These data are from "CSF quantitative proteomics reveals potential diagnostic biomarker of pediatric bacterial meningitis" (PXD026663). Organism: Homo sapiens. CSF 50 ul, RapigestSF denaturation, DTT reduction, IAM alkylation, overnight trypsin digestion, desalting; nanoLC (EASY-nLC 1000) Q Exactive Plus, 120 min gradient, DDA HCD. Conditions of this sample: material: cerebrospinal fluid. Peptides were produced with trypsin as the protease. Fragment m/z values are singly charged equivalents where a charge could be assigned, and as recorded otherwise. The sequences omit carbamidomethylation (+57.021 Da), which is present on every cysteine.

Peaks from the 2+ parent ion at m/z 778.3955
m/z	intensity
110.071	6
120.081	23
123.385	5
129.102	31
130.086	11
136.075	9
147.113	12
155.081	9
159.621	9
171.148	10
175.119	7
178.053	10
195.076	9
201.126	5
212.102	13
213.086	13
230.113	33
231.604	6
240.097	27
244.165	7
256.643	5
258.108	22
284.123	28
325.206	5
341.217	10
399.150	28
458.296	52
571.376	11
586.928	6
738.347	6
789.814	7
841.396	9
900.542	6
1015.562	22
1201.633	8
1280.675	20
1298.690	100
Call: QEPGEN(deam)SEILPTLK
Confidence: 98%
Formula: C67H110N16O26
Precursor error: -0.8 ppm
Matched intensity: 70%
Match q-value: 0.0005
Taxon: Homo sapiens
Neutral mass: 1554.776 Da
Residues the ladder does not order: Q1-E2, G4-E5, S7-I9, P11-L13
Explained peaks:
110.071	6	?
120.081	23	?
123.385	5	?
129.102	31	y1-H2O
130.086	11	y1-NH3
136.075	9	?
147.113	12	y1
155.081	9	int. PG
159.621	9	?
171.148	10	?
175.119	7	?
178.053	10	?
195.076	9	?
201.126	5	?
212.102	13	?
213.086	13	?
230.113	33	a2
231.604	6	?
240.097	27	b2-H2O
244.165	7	?
256.643	5	?
258.108	22	b2
284.123	28	int. EPG
325.206	5	?
341.217	10	?
399.150	28	int. PGEN(deam)
458.296	52	y4
571.376	11	y5
586.928	6	?
738.347	6	?
789.814	7	?
841.396	9	?
900.542	6	y8
1015.562	22	y9
1201.633	8	y11
1280.675	20	y12-H2O
1298.690	100	y12